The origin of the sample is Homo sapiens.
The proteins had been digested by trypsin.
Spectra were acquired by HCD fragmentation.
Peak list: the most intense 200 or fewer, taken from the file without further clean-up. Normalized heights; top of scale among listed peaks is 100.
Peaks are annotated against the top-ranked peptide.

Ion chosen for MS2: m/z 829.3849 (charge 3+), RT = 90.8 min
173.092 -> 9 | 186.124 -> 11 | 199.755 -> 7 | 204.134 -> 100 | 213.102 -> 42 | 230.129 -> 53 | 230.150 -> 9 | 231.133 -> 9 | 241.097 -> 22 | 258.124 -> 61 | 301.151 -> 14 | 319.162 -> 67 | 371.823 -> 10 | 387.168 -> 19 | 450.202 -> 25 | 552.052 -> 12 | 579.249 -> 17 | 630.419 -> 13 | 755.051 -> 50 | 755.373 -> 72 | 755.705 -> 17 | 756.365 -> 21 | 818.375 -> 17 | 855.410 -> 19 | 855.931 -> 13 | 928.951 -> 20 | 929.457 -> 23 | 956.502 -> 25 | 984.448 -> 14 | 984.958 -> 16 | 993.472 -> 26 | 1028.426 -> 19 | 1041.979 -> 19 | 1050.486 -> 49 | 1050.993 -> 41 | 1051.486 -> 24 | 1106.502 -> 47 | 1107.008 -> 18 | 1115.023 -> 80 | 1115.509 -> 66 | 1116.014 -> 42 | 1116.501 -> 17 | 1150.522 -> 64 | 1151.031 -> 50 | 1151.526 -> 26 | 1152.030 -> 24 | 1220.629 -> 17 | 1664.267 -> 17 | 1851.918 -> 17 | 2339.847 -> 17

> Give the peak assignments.
186.124  y2-H2O
204.134  y2
230.129  a2
231.133  a2+i
258.124  b2
301.151  y3-H2O
319.162  y3
387.168  b3
450.202  y4
579.249  y5
855.410  y15^2
928.951  y16^2
929.457  y16^2+i
984.448  y17-H2O^2
984.958  y17-H2O^2+i
993.472  y17^2
1028.426  y9
1041.979  y18-NH3^2
1050.486  y18^2
1050.993  y18^2+i
1051.486  y18^2+2i
1106.502  y19-NH3^2
1107.008  y19-NH3^2+i
1115.023  y19^2
1115.509  b9-H2O
1150.522  y20^2
1151.031  y20^2+i
1151.526  y20^2+2i
1152.030  y20^2+3i

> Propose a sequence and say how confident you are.
WAENEFSLRPIDSNTFEMN[+0.9840]GK
Certainty: firm

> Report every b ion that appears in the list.
b2 and b3.

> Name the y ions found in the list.
y2, y3, y4, y5, y9, y15, y16, y17, y18, y19 and y20.

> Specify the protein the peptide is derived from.
Transcription factor ETV6 (ETV6, P41212), residues 72 to 92.

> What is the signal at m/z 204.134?
For m/z 204.134, the assignment is y2: the last 2 residues (GK), charge 1+.